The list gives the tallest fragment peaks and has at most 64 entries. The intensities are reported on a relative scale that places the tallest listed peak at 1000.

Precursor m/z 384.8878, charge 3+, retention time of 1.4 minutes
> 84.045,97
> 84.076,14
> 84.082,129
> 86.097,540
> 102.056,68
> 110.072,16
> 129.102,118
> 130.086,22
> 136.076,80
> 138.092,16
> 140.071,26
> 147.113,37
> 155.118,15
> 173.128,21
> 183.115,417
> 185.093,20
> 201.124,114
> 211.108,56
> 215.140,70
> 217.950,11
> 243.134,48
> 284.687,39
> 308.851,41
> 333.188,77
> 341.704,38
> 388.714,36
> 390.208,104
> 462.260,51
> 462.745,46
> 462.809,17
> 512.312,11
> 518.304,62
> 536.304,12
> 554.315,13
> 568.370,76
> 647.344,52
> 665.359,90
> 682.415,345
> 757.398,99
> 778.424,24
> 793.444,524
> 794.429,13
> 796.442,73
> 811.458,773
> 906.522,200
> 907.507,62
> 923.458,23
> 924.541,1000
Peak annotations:
y1 +K: 147.113
y4 +HRK: 568.370
y4^2: 284.687
y5 +N: 682.415
y5^2: 341.704
y6 +E: 811.458
y7 +I: 924.541
y7^3: 308.851
y8^2 +V: 512.312
y1-H2O: 129.102
y1-NH3: 130.086
y6-H2O: 793.444
y6-NH3: 794.429
y7-H2O: 906.522
y7-NH3: 907.507
b2-H2O: 211.108
a1: 102.056
a2: 201.124
IE-CO internal: 215.140
IE internal: 243.134
NHRK internal: 536.304
imm(E-H2O): 84.045
imm(K-NH3): 84.082
imm(L/I): 86.097
imm(H): 110.072
Leading candidate: EVIENHRKK, confident
Mods: none
Calculated mass: 1151.6411 Da
Matched intensity: 76%
Bonds covered: 6 of 8
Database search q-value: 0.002
Protein: Adenylate kinase 9 (AK9, Q5TCS8)
Protein's organism: Homo sapiens
Order not fixed by the main ion series: H6-K8

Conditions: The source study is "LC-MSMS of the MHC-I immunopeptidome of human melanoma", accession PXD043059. In terms of species, the sample is from Homo sapiens. Note that the peptides were measured with no protease digestion. The instrument in this experiment was orbitrap.